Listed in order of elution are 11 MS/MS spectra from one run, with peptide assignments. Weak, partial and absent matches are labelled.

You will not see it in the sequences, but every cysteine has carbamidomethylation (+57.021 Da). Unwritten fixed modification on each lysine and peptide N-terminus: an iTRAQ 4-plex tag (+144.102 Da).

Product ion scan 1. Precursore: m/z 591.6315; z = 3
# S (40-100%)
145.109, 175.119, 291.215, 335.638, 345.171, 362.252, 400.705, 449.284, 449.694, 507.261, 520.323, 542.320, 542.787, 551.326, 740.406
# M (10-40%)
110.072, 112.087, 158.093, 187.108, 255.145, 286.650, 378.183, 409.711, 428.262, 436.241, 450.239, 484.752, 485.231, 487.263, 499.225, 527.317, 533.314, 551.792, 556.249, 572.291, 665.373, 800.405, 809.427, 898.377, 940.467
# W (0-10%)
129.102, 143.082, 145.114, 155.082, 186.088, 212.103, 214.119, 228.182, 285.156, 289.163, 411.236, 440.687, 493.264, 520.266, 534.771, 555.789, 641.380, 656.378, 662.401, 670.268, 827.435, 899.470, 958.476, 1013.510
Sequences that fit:
1) S[+79.9663]RSDIDVNAAASAK, tentative
2) SRS[+79.9663]DIDVNAAASAK, tentative
Too few site-determining ions to place the modification firmly.
Protein: CLIP-associating protein 1 (Clasp1, Q80TV8)
What each peak is for the first candidate: 291.22 y1, 362.25 y2, 449.28 y3, 520.32 y4, 662.40 y6, 670.27 b4, 335.64 b4(2+), 898.38 b6, 449.69 b6(2+), 499.23 b7(2+), 556.25 b8(2+), 572.29 b4-H3PO4, 286.65 b4-H3PO4(2+), 800.41 b6-H3PO4, 400.71 b6-H3PO4(2+), 440.69 b6-H2O(2+), 899.47 b7-H3PO4, 450.24 b7-H3PO4(2+), 1013.51 b8-H3PO4, 507.26 b8-H3PO4(2+), 143.08 AA internal, 158.09 NA-CO internal, 186.09 NA internal, 214.12 VN internal, 285.16 VNA internal, 112.09 Imm-R-NH3, 145.11 intact tag

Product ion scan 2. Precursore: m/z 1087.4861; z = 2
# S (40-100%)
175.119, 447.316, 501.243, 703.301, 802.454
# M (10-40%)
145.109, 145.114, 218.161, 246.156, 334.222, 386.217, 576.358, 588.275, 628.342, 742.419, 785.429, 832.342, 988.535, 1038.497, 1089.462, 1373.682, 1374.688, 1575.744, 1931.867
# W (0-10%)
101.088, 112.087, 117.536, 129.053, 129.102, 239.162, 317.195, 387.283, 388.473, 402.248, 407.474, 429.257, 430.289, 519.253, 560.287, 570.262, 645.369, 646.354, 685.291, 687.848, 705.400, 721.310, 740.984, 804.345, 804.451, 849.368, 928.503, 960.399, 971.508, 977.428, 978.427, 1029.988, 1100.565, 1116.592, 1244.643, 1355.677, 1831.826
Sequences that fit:
1) TAS[+79.9663]DSDEQQWPEEKR, good
2) TASDS[+79.9663]DEQQWPEEKR, speculative
Too few site-determining ions to place the modification firmly.
Mods: phosphorylation on S3 | Elemental formula: C82[13C]6H137N24[15N]2O36P | Cleavages seen: 12 of 14 | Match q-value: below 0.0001 | Protein: Sister chromatid cohesion protein PDS5 homolog B (Pds5b, Q4VA53)
What each peak is for the first candidate: 175.12 y1, 447.32 y2, 576.36 y3, 705.40 y4, 802.45 y5, 988.54 y6, 1116.59 y7, 1244.64 y8, 1373.68 y9, 1575.74 y11, 246.16 b1, 317.20 b2, 430.29 y2-NH3, 785.43 y5-NH3, 971.51 y6-NH3, 1355.68 y9-H2O, 386.22 b3-H3PO4, 501.24 b4-H3PO4, 588.28 b5-H3PO4, 703.30 b6-H3PO4, 832.34 b7-H3PO4, 960.40 b8-H3PO4, 218.16 a1, 1038.50 prec-H3PO4(2+), 402.25 EK internal, 628.34 PEEK internal, 112.09 Imm-R-NH3, 145.11 intact tag, 1374.69 y9 M+1

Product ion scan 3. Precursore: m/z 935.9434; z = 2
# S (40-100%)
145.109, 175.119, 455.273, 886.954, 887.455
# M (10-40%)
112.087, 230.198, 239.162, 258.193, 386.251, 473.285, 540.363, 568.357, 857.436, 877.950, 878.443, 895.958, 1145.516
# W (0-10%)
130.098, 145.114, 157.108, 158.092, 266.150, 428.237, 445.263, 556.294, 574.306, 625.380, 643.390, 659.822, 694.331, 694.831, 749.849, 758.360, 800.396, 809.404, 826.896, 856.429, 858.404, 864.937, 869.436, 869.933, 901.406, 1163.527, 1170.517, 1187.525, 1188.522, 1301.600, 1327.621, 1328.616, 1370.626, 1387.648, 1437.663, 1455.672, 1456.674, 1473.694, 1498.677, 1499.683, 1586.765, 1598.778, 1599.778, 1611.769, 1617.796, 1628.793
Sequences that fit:
1) LQS[+79.9663]IGTENTEENRR, firm
Mods: phosphorylation on S3 | Elemental formula: C69[13C]3H124N24[15N]O31P | Cleavages seen: 6 of 13
What each peak is: 175.12 y1, 445.26 y3, 574.31 y4, 659.82 y11(2+), 258.19 b1, 386.25 b2, 157.11 y1-H2O, 158.09 y1-NH3, 428.24 y3-NH3, 556.29 y4-H2O, 901.41 y7-NH3, 1188.52 y10-NH3, 1301.60 y11-NH3, 1387.65 y12-H3PO4, 694.33 y12-H3PO4(2+), 758.36 y13-H3PO4(2+), 455.27 b3-H3PO4, 568.36 b4-H3PO4, 625.38 b5-H3PO4, 1598.78 b13-H3PO4, 230.20 a1, 886.95 prec-H3PO4(2+), 112.09 Imm-R-NH3, 145.11 intact tag, 887.46 prec-H3PO4(2+) M+1, 1599.78 b13-H3PO4 M+1

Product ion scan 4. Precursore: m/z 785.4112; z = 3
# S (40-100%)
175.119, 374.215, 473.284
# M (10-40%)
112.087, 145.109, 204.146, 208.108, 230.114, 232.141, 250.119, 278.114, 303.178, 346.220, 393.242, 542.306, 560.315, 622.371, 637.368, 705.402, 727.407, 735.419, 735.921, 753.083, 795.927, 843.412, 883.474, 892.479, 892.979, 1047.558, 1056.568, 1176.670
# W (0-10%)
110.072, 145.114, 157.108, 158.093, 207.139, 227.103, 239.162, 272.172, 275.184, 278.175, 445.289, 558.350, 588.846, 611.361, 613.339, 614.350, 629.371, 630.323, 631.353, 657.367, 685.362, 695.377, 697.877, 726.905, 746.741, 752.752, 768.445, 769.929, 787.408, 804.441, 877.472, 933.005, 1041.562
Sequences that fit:
1) SAAVSASS[+79.9663]PEAKDLNGGLRR, good
Mods: phosphorylation on S8 | Elemental formula: C89[13C]6H165N30[15N]2O35P | Cleavages seen: 11 of 19 | Protein: DNA mismatch repair protein Msh6 (Msh6, P54276)
What each peak is: 175.12 y1, 558.35 y5, 393.24 y7(2+), 622.37 y10(2+), 735.42 y12(2+), 232.14 b1, 303.18 b2, 374.22 b3, 473.28 b4, 560.32 b5, 631.35 b6, 157.11 y1-H2O, 158.09 y1-NH3, 768.45 y7-NH3, 883.47 y8-NH3, 726.91 y12-NH3(2+), 769.93 y13-H3PO4(2+), 892.48 y16-H3PO4(2+), 542.31 b5-H2O, 613.34 b6-H2O, 787.41 b8-H3PO4, 1041.56 b19-H3PO4(2+), 204.15 a1, 275.18 a2, 346.22 a3, 445.29 a4, 752.75 prec-H3PO4(3+), 227.10 PE internal, 685.36 PEAKD internal, 112.09 Imm-R-NH3, 145.11 intact tag, 735.92 y12(2+) M+1, 753.08 prec-H3PO4(3+) M+1, 892.98 y16-H3PO4(2+) M+1

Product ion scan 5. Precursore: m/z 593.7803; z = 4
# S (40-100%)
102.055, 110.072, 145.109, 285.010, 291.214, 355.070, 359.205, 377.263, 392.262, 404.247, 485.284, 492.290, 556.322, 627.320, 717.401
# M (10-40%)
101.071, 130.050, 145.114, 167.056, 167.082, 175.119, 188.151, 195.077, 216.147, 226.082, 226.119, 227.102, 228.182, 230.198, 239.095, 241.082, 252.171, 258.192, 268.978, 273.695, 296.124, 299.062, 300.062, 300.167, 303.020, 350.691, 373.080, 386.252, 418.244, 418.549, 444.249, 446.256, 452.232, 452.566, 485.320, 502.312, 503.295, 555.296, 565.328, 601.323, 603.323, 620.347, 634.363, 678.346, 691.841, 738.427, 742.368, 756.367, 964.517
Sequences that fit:
1) IMGFHRPGS[+79.9663]GSEEENQTK, fair
2) IMGFHRPGSGS[+79.9663]EEENQTK, speculative
Too few site-determining ions to place the modification firmly.
Protein: Guided entry of tail-anchored proteins factor CAMLG (Camlg, P49070)
What each peak is for the first candidate: 291.21 y1, 392.26 y2, 634.36 y4, 258.19 b1, 446.26 b3, 502.31 y3-H2O, 503.30 y3-NH3, 555.30 b9-H3PO4(2+), 627.32 b11-H3PO4(2+), 691.84 b12-H3PO4(2+), 756.37 b13-H3PO4(2+), 230.20 a1, 101.07 Imm-Q, 102.06 Imm-E, 110.07 Imm-H, 145.11 intact tag

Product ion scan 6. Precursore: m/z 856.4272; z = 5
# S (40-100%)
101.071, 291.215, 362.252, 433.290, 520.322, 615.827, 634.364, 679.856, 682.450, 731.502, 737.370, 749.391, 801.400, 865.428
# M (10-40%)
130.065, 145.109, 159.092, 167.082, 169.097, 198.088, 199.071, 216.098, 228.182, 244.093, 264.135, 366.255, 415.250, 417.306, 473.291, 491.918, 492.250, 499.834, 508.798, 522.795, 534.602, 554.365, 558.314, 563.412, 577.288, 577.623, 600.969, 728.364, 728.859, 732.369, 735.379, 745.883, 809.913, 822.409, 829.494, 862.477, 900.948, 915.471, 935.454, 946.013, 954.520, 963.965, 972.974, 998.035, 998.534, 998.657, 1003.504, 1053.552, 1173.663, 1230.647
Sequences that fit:
1) HKFQSQADQDQQASGLQSPPSRDLS[+79.9663]PTLLDNSAAK, fair
2) HKFQSQADQDQQASGLQSPPS[+79.9663]RDLSPTLLDNSAAK, speculative
Too few site-determining ions to place the modification firmly.
Protein: CTTNBP2 N-terminal-like protein (Cttnbp2nl, Q99LJ0)
What each peak is for the first candidate: 291.22 y1, 362.25 y2, 433.29 y3, 520.32 y4, 634.36 y5, 749.39 y6, 862.48 y7, 1173.66 y10, 1003.50 y17(2+), 554.37 b2, 829.49 b4, 415.25 b4(2+), 522.80 b6(2+), 558.31 b7(2+), 1230.65 b8, 615.83 b8(2+), 679.86 b9(2+), 737.37 b10(2+), 491.92 b10(3+), 801.40 b11(2+), 534.60 b11(3+), 865.43 b12(2+), 577.29 b12(3+), 900.95 b13(2+), 600.97 b13(3+), 972.97 b15(2+), 732.37 y6-NH3, 954.52 y17-H3PO4(2+), 998.04 y18-H3PO4(2+), 728.36 b10-H2O(2+), 728.86 b10-NH3(2+), 935.45 b14-H2O(2+), 963.97 b15-H2O(2+), 198.09 QS-H2O internal, 216.10 QS internal, 244.09 DQ internal, 101.07 Imm-Q, 145.11 intact tag, 492.25 b10(3+) M+1, 577.62 b12(3+) M+1, 998.53 y18-H3PO4(2+) M+1

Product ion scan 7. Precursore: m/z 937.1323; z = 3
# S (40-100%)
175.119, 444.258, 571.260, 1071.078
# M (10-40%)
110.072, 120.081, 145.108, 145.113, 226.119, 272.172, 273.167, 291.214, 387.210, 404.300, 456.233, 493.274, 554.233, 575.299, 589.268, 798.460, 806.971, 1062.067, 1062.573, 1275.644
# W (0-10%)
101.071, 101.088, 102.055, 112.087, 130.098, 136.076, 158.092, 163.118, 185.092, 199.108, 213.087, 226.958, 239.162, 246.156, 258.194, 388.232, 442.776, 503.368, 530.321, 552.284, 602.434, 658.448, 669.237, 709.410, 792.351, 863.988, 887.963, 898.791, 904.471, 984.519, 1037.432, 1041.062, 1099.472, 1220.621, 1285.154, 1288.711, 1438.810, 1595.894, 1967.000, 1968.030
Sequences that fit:
1) QNS[+79.9663]DPTSENPPLPTRIEKFDR, good
Mods: phosphorylation on S3 | Elemental formula: C112[13C]6H190N33[15N]2O42P | Cleavages seen: 7 of 20 | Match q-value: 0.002 | Protein: Traf2 and NCK-interacting protein kinase (Tnik, P83510)
What each peak is: 175.12 y1, 709.41 y4, 806.97 y12(2+), 863.99 y13(2+), 1071.08 y17(2+), 273.17 b1, 387.21 b2, 669.24 b4, 158.09 y1-NH3, 1288.71 y9-NH3, 1595.89 y12-NH3, 798.46 y12-NH3(2+), 1062.07 y17-H2O(2+), 1062.57 y17-NH3(2+), 456.23 b3-H3PO4, 571.26 b4-H3PO4, 1099.47 b9-H3PO4, 904.47 prec-H3PO4(3+), 185.09 DP-CO internal, 199.11 PT internal, 213.09 DP internal, 101.07 Imm-Q, 102.06 Imm-E, 112.09 Imm-R-NH3, 120.08 Imm-F, 145.11 intact tag

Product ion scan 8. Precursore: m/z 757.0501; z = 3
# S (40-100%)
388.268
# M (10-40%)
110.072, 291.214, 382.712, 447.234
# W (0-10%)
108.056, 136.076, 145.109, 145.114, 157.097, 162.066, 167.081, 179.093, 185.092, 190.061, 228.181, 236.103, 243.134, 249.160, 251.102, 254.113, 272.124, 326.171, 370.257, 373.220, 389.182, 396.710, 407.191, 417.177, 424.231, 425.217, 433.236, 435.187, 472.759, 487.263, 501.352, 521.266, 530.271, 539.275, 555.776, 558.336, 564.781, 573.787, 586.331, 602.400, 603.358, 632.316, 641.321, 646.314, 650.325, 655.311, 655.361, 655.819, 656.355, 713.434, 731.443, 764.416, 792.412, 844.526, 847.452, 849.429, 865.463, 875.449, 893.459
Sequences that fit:
1) LDNVS[+79.9663]HTPSSYIETLPK, good
2) LDNVSHT[+79.9663]PSSYIETLPK, speculative
Too few site-determining ions to place the modification firmly.
Mods: phosphorylation on S5 | Elemental formula: C92[13C]6H158N23[15N]2O34P | Cleavages seen: 9 of 16 | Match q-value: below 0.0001 | Protein: Nucleosome assembly protein 1-like 4 (Nap1l4, Q78ZA7)
What each peak is for the first candidate: 291.21 y1, 388.27 y2, 501.35 y3, 602.40 y4, 731.44 y5, 844.53 y6, 373.22 b2, 487.26 b3, 586.33 b4, 370.26 y2-H2O, 713.43 y5-H2O, 792.41 b6-H3PO4, 396.71 b6-H3PO4(2+), 893.46 b7-H3PO4, 447.23 b7-H3PO4(2+), 539.28 b9-H3PO4(2+), 558.34 a4, 157.10 PS-CO internal, 167.08 PS-H2O internal, 185.09 PS internal, 243.13 IE internal, 251.10 SY internal, 254.11 PSS-H2O internal, 272.12 PSS internal, 435.19 PSSY internal, 110.07 Imm-H, 136.08 Imm-Y, 145.11 intact tag

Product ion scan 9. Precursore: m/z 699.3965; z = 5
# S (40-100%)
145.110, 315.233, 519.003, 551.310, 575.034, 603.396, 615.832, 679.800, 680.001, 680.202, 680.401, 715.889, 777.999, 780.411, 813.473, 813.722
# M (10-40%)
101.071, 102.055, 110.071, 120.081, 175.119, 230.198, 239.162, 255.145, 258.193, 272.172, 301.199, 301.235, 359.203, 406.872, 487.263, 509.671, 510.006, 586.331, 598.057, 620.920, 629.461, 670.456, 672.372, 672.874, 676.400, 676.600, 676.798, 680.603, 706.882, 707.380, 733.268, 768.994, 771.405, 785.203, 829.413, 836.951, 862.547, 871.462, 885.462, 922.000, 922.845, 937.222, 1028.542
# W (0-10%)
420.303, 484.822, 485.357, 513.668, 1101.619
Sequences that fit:
1) IVKPLEKVSQVS[+79.9663]LESLEKENVQSPR, fair
2) IVKPLEKVSQVSLES[+79.9663]LEKENVQSPR, speculative
3) IVKPLEKVS[+79.9663]QVSLESLEKENVQSPR, speculative
Too few site-determining ions to place the modification firmly.
Protein: Nestin (Nes, Q6P5H2)
What each peak is for the first candidate: 175.12 y1, 272.17 y2, 359.20 y3, 487.26 y4, 586.33 y5, 829.41 y7, 1101.62 y8, 551.31 y8(2+), 615.83 y9(2+), 672.37 y10(2+), 715.89 y11(2+), 780.41 y12(2+), 836.95 y13(2+), 885.46 y20(3+), 258.19 b1, 629.46 b3, 315.23 b3(2+), 420.30 b5(2+), 484.82 b6(2+), 620.92 b7(2+), 670.46 b8(2+), 778.00 b10(2+), 519.00 b10(3+), 255.15 y2-NH3, 706.88 y11-H2O(2+), 707.38 y11-NH3(2+), 771.41 y12-H2O(2+), 871.46 y14-H3PO4(2+), 1028.54 y17-H3PO4(2+), 768.99 b10-H2O(2+), 230.20 a1, 679.80 prec-H3PO4(5+), 101.07 Imm-Q, 102.06 Imm-E, 145.11 intact tag, 672.87 y10(2+) M+1, 680.00 prec-H3PO4(5+) M+1, 680.20 prec-H3PO4(5+) M+2, 680.40 prec-H3PO4(5+) M+3

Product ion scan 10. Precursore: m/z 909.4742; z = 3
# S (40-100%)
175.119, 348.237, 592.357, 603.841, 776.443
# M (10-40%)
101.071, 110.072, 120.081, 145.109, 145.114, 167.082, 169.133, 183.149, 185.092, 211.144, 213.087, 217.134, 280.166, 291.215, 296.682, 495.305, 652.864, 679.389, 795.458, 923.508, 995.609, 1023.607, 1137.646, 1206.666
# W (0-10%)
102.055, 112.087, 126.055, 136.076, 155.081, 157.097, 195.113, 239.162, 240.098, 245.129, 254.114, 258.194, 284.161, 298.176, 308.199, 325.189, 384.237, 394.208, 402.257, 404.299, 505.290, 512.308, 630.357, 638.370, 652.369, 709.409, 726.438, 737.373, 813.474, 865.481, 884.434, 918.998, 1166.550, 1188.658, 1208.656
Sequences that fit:
1) TRPGAVSPLNS[+79.9663]PLSTTFPSPFGK, firm
Mods: phosphorylation on S11 | Elemental formula: C115[13C]6H193N30[15N]2O37P | Cleavages seen: 12 of 22 | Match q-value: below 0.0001 | Protein: Triple functional domain protein (Trio, Q0KL02)
What each peak is: 291.22 y1, 348.24 y2, 495.31 y3, 592.36 y4, 296.68 y4(2+), 679.39 y5, 776.44 y6, 923.51 y7, 402.26 b2, 726.44 b6, 813.47 b7, 1023.61 b9, 512.31 b9(2+), 1137.65 b10, 709.41 b6-NH3, 795.46 b7-H2O, 1206.67 b11-H3PO4, 603.84 b11-H3PO4(2+), 652.37 b12-H3PO4(2+), 995.61 a9, 155.08 PG internal, 157.10 SP-CO internal, 167.08 SP-H2O internal, 183.15 PL-CO internal, 185.09 SP internal, 211.14 PL internal, 217.13 FP-CO internal, 245.13 FP internal, 280.17 SPL-H2O internal, 284.16 VSP internal, 298.18 SPL internal, 325.19 PLN internal, 112.09 Imm-R-NH3, 120.08 Imm-F, 145.11 intact tag

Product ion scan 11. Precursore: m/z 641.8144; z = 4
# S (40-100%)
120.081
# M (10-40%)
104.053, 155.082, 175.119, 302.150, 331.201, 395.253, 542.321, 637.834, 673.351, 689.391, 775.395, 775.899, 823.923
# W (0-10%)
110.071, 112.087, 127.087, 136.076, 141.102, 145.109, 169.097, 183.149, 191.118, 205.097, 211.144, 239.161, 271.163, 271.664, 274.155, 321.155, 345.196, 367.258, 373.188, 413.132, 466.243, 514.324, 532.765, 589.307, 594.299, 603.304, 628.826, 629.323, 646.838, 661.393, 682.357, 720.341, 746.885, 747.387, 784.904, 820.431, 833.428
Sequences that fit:
1) LHFFMPGFAPLTSRGS[+79.9663]QQYR, tentative
2) LHFFMPGFAPLTS[+79.9663]RGSQQYR, speculative
3) LHFFMPGFAPLT[+79.9663]SRGSQQYR, speculative
Too few site-determining ions to place the modification firmly.
What each peak is for the first candidate: 175.12 y1, 466.24 y3, 594.30 y4, 395.25 b2, 542.32 b3, 271.66 b3(2+), 689.39 b4, 345.20 b4(2+), 820.43 b5, 321.16 y2-NH3, 720.34 y6-H3PO4, 532.77 y9-H3PO4(2+), 589.31 y10-H3PO4(2+), 637.83 y11-H3PO4(2+), 673.35 y12-H3PO4(2+), 746.89 y13-H3PO4(2+), 775.40 y14-H3PO4(2+), 823.92 y15-H3PO4(2+), 367.26 a2, 514.32 a3, 661.39 a4, 127.09 PG-CO internal, 141.10 AP-CO internal, 155.08 PG internal, 169.10 AP internal, 183.15 PL-CO internal, 205.10 GF internal, 211.14 PL internal, 302.15 PGF internal, 373.19 PGFA internal, 104.05 Imm-M, 110.07 Imm-H, 112.09 Imm-R-NH3, 120.08 Imm-F, 136.08 Imm-Y, 145.11 intact tag, 775.90 y14-H3PO4(2+) M+1

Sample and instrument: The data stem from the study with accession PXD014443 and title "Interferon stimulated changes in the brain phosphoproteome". The sample originates from Mus musculus. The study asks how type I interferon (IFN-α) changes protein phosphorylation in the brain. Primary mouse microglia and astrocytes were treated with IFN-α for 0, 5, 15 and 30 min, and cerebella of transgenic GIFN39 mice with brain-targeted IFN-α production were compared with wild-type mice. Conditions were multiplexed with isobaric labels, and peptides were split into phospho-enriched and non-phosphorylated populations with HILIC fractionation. Conditions of this sample: material: primary astrocytes; extract: singly phosphorylated peptides; fraction: 2. For digestion, trypsin was used. Source instrument: Q Exactive.